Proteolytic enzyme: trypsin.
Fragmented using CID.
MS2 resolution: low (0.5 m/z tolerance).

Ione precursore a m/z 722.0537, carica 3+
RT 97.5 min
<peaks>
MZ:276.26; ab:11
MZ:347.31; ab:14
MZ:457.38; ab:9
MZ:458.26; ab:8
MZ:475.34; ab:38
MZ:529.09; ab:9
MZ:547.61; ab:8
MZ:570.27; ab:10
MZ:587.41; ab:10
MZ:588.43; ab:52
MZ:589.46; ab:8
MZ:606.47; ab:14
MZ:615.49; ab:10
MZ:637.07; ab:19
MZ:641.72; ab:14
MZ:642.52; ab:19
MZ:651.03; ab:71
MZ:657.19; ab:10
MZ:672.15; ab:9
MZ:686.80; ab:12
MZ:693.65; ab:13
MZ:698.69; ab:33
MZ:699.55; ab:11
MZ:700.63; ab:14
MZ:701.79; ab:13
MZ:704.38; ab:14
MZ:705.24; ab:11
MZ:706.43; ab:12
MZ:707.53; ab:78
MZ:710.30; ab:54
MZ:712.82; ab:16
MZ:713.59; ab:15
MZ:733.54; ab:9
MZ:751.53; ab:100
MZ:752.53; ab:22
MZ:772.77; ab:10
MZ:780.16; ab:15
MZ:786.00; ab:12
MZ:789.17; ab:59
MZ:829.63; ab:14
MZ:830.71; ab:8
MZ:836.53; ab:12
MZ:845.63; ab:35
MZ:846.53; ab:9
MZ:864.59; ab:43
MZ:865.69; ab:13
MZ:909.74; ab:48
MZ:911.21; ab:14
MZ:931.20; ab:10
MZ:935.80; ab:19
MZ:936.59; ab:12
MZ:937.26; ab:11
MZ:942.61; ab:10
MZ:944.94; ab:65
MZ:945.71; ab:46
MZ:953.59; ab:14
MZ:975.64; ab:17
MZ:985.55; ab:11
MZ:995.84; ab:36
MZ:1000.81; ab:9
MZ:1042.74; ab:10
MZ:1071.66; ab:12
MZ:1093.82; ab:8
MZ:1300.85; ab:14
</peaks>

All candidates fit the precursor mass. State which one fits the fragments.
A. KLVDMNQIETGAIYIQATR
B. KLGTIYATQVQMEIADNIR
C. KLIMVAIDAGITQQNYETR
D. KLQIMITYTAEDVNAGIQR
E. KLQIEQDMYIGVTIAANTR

Option A. Matched fragment ions of the b and y series: 23 for A, 5 for B, 4 for C, 5 for D and 7 for E.

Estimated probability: 99%
Peak assignments: 276.26 (y(2)), 347.31 (y(3)), 475.34 (y(4)), 547.61 (y(10)^2+), 587.41 (b(5)), 588.43 (y(5)), 589.46 (y(5) 13C), 606.47 (b(11)-H2O^2+), 615.49 (b(11)^2+), 651.03 (b(12)^2+), 698.69 (b(13)-H2O^2+), 707.53 (b(13)^2+), 751.53 (y(6)), 752.53 (y(6) 13C), 780.16 (b(14)-H2O^2+), 789.17 (b(14)^2+), 829.63 (b(7)), 830.71 (b(7) 13C), 836.53 (b(15)-H2O^2+), 845.63 (b(15)^2+), 864.59 (y(7)), 865.69 (y(7) 13C), 909.74 (b(16)^2+), 942.61 (b(8)), 944.94 (b(17)^2+), 975.64 (y(9)-NH3), 995.84 (b(18)^2+), 1071.66 (b(9)), 1093.82 (y(10)), 1300.85 (b(12))